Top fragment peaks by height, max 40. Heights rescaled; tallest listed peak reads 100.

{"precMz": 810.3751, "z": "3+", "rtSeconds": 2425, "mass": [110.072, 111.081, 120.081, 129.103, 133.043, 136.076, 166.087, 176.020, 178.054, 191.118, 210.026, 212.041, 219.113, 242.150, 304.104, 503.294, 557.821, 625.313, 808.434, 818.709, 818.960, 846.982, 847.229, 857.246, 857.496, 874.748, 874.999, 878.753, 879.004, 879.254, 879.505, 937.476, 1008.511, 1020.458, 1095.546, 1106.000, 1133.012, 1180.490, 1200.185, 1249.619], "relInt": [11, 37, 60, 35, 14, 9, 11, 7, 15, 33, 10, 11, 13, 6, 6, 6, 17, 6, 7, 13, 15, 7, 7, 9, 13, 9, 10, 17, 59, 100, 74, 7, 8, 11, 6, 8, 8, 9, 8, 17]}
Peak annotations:
ion	m/z
imm(F)	120.081
a2	191.118
y12	1249.619
imm(C(cam))	133.043
b2	219.113
b10	1020.458
y1	166.087
b11	1180.490
y9	1008.511
y21^2+	1106.000
y7	808.434
y8	937.476
y10	1095.546
y12^2+	625.313
Best hit: AFEDGRVGGMC(+57.02)PGSAETRASLNF [0.90]
Error: +5.5 ppm
Bonds covered: 8 of 22
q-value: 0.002
Neutral mass: 2428.103 Da
Termini: one end was not made by the enzyme
Order taken from the database: A1-F2, E3-M10, P12-G13, T17-N22

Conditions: Sample source (organism): Macrostomum lignano. Experimental condition: strain: DV1; material: tail tissue; extract: deglycosylated. The protease here was Lys-N. Fragmentation: HCD; instrument: Q Exactive.